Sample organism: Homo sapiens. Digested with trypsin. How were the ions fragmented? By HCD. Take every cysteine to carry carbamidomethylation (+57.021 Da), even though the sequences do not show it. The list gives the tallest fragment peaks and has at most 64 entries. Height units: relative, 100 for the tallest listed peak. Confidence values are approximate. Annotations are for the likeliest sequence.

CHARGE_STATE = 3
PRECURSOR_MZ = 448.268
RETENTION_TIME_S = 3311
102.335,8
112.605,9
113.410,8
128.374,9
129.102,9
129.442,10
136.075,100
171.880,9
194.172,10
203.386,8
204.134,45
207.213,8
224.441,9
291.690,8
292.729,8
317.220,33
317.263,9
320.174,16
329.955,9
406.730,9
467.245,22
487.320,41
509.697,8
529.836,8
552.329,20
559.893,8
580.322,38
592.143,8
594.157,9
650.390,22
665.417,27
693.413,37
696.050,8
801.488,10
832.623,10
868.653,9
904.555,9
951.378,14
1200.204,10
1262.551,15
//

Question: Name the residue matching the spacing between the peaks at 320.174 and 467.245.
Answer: The match is phenylalanine (F): gap 147.071, residue mass 147.068.

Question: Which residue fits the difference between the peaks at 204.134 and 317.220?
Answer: The spacing comes out at 113.086. That corresponds to leucine or isoleucine (L/I), residue mass 113.084.

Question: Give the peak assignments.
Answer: y1-H2O 129.102 | immonium Y 136.075 | y2 204.134 | y3 317.220 | b2 320.174 | b3 467.245 | y5 487.320 | a4 552.329 | b4 580.322 | y6 650.390 | a5 665.417 | b5 693.413

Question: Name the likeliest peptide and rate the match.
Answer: YRFLLYGLLGK (prob. 0.99)